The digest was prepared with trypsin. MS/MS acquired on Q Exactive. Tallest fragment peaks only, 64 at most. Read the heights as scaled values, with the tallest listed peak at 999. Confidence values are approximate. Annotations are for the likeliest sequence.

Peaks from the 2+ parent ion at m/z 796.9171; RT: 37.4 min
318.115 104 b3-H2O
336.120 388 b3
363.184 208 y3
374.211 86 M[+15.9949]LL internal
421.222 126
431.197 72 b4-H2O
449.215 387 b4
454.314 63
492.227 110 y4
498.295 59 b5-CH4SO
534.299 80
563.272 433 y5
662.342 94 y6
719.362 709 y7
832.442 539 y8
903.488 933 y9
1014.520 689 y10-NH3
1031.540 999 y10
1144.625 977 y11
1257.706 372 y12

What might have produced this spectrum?
TSM[+15.9949]LLQALGVAESEK (very high)

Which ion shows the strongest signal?
m/z 1031.540 is identified as y10, representing the last 10 residues (QALGVAESEK), charge 1+.